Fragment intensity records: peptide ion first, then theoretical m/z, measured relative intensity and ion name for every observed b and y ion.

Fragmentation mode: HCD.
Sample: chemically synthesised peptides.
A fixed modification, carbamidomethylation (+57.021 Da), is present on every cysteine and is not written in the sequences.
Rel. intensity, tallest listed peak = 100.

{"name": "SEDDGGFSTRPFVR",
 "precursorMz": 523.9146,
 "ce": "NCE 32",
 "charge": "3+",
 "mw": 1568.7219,
 "peaks": [[175.119,6.4,"y1"],[217.082,17.4,"b2"],[259.658,0.2,"y4++"],[274.187,0.3,"y2"],[332.109,2.4,"b3"],[337.708,0.4,"y5++"],[388.232,1.1,"y6++"],[421.256,0.2,"y3"],[431.748,4.4,"y7++"],[447.136,0.5,"b4"],[505.283,3.6,"y8++"],[518.309,5.4,"y4"],[533.793,6.2,"y9++"],[562.304,47.5,"y10++"],[619.817,33.9,"y11++"],[677.331,100.0,"y12++"],[741.852,5.8,"y13++"],[862.489,0.3,"y7"]]}

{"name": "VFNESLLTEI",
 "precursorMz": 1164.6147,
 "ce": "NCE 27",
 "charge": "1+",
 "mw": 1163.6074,
 "peaks": [[490.230,26.6,"b4"],[690.346,100.0,"b6"],[803.430,53.0,"b7"],[904.477,40.8,"b8"]]}

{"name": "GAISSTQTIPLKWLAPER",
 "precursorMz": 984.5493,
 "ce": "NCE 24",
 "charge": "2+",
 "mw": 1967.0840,
 "peaks": [[175.119,5.7,"y1"],[242.150,3.3,"b3"],[329.182,3.3,"b4"],[401.214,23.5,"y3"],[472.251,15.2,"y4"],[517.262,2.9,"b6"],[585.336,9.6,"y5"],[645.320,4.3,"b7"],[726.422,3.8,"y12++"],[746.368,10.7,"b8"],[771.415,23.5,"y6"],[776.946,6.1,"y13++"],[820.462,10.8,"y14++"],[859.452,13.2,"b9"],[863.978,23.7,"y15++"],[899.510,4.7,"y7"],[920.520,11.9,"y16++"],[956.039,2.0,"y17++"],[956.505,3.3,"b10"],[1109.647,100.0,"y9"],[1222.731,10.7,"y10"],[1323.778,13.8,"y11"],[1383.763,3.2,"b13"],[1451.837,8.4,"y12"],[1496.847,8.8,"b14"],[1552.885,7.2,"y13"],[1567.884,10.8,"b15"],[1639.917,3.5,"y14"],[1726.949,3.0,"y15"],[1793.980,3.4,"b17"]]}

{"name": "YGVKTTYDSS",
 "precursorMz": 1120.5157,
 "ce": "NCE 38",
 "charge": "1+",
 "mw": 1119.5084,
 "peaks": [[193.082,5.2,"y2"],[221.092,100.0,"b2"],[308.109,2.3,"y3"],[320.160,21.7,"b3"],[448.255,12.5,"b4"],[549.303,25.6,"b5"],[650.351,7.4,"b6"],[801.362,6.3,"y7"],[813.414,3.8,"b7"]]}

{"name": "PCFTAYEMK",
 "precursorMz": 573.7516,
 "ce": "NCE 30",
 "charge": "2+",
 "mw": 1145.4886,
 "peaks": [[147.113,35.3,"y1"],[258.091,79.7,"b2"],[278.153,49.9,"y2"],[405.159,17.0,"b3"],[407.196,11.8,"y3"],[506.207,10.4,"b4"],[525.225,7.8,"y8++"],[570.259,20.8,"y4"],[577.244,11.8,"b5"],[641.296,18.7,"y5"],[740.307,12.4,"b6"],[742.344,43.3,"y6"],[869.350,13.5,"b7"],[889.412,100.0,"y7"],[1000.390,2.3,"b8"],[1049.443,83.6,"y8"]]}

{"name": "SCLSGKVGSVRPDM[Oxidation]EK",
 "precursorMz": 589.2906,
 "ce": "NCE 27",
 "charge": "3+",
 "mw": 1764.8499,
 "peaks": [[147.113,10.1,"y1"],[248.070,59.6,"b2"],[276.155,1.6,"y2"],[361.154,12.3,"b3"],[423.191,9.0,"y3"],[448.186,4.1,"b4"],[517.750,7.5,"y9++"],[566.301,2.9,"b11++"],[567.285,13.8,"y10++"],[614.827,1.0,"b12++"],[631.332,6.1,"y11++"],[633.302,1.5,"b6"],[635.271,2.8,"y5"],[659.843,30.4,"y12++"],[672.340,12.3,"b13++"],[703.359,100.0,"y13++"],[732.371,2.1,"b7"],[745.858,2.3,"b14++"],[759.901,93.6,"y14++"],[791.372,1.6,"y6"],[810.379,10.4,"b15++"],[839.916,2.1,"y15++"],[977.472,1.1,"y8"],[1034.494,5.7,"y9"],[1133.562,3.7,"y10"]]}

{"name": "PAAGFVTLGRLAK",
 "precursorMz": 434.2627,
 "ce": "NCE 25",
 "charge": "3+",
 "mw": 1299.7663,
 "peaks": [[147.113,29.3,"y1"],[169.097,34.7,"b2"],[240.134,14.7,"b3"],[379.748,21.9,"y7++"],[444.224,37.6,"b5"],[531.327,19.1,"y10++"],[542.319,8.8,"b11++"],[543.293,21.1,"b6"],[544.357,30.5,"y5"],[566.846,100.0,"y11++"],[577.838,12.0,"b12++"],[602.364,79.1,"y12++"],[644.340,11.9,"b7"],[657.441,32.8,"y6"],[758.488,43.0,"y7"]]}

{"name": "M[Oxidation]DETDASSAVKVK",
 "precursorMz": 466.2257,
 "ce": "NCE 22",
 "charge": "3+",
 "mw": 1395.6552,
 "peaks": [[147.113,17.1,"y1"],[237.176,2.3,"y4++"],[246.181,10.1,"y2"],[263.070,43.1,"b2"],[272.694,17.1,"y5++"],[316.211,60.6,"y6++"],[359.727,62.0,"y7++"],[374.276,23.8,"y3"],[392.112,25.1,"b3"],[395.245,56.0,"y8++"],[452.759,51.8,"y9++"],[473.345,77.6,"y4"],[493.160,9.2,"b4"],[503.282,96.5,"y10++"],[544.382,64.8,"y5"],[567.804,97.5,"y11++"],[576.248,1.6,"b11++"],[608.187,55.1,"b5"],[625.317,100.0,"y12++"],[631.414,89.6,"y6"],[679.224,40.9,"b6"],[718.446,27.3,"y7"],[766.256,11.5,"b7"],[789.483,4.5,"y8"],[853.288,2.4,"b8"],[924.325,1.7,"b9"],[1023.394,1.5,"b10"]]}

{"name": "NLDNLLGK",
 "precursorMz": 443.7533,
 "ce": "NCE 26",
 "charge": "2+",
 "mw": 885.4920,
 "peaks": [[147.113,3.2,"y1"],[204.134,27.0,"y2"],[228.134,17.3,"b2"],[317.218,14.1,"y3"],[343.161,14.1,"b3"],[386.732,5.2,"y7++"],[430.302,4.5,"y4"],[457.204,0.7,"b4"],[544.345,17.0,"y5"],[570.288,2.4,"b5"],[659.372,100.0,"y6"],[683.372,0.2,"b6"],[772.456,12.3,"y7"]]}

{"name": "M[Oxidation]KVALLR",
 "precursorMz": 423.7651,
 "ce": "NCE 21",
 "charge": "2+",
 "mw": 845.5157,
 "peaks": [[175.119,11.4,"y1"],[276.138,36.1,"b2"],[288.203,8.3,"y2"],[350.247,4.0,"y6++"],[375.206,33.3,"b3"],[401.287,10.6,"y3"],[446.243,4.2,"b4"],[472.324,72.0,"y4"],[559.327,3.4,"b5"],[571.393,100.0,"y5"],[672.411,5.3,"b6"],[699.488,7.8,"y6"]]}

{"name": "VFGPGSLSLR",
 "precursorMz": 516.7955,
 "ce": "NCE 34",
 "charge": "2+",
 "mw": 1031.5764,
 "peaks": [[175.119,30.6,"y1"],[247.144,17.7,"b2"],[304.166,6.2,"b3"],[365.216,65.7,"y7++"],[375.235,8.4,"y3"],[393.727,15.9,"y8++"],[467.261,5.5,"y9++"],[488.319,6.7,"y4"],[575.351,7.3,"y5"],[632.373,27.4,"y6"],[729.425,19.4,"y7"],[786.447,100.0,"y8"],[933.515,13.5,"y9"]]}

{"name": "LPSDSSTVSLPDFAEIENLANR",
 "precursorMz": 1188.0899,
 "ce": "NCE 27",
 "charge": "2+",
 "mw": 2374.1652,
 "peaks": [[175.119,3.2,"y1"],[289.162,3.8,"y2"],[298.176,1.8,"b3"],[360.199,7.4,"y3"],[413.203,4.8,"b4"],[473.283,1.7,"y4"],[500.235,4.8,"b5"],[688.315,6.7,"b7"],[716.369,7.5,"y6"],[787.383,17.2,"b8"],[829.453,7.2,"y7"],[874.415,11.2,"b9"],[958.495,6.0,"y8"],[987.499,19.4,"b10"],[1029.532,6.8,"y9"],[1131.548,6.4,"y21++"],[1176.601,8.0,"y10"],[1199.579,2.0,"b12"],[1291.628,2.1,"y11"],[1388.680,100.0,"y12"],[1501.765,11.4,"y13"],[1588.797,30.3,"y14"],[1687.865,4.7,"y15"],[1788.913,2.8,"y16"]]}

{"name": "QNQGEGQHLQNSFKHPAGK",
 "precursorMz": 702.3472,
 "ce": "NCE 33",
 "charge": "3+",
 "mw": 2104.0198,
 "peaks": [[147.113,10.9,"y1"],[204.134,25.0,"y2"],[243.109,28.9,"b2"],[275.171,12.8,"y3"],[372.224,100.0,"y4"],[509.283,27.8,"y5"],[613.836,11.0,"y11++"],[637.378,6.2,"y6"],[682.365,22.2,"y12++"],[774.905,43.1,"y14++"],[784.446,6.8,"y7"],[839.426,11.5,"y15++"],[867.937,65.8,"y16++"],[871.478,13.1,"y8"],[931.966,7.2,"y17++"],[985.521,19.9,"y9"],[988.988,6.3,"y18++"],[1113.580,13.4,"y10"],[1226.664,5.0,"y11"]]}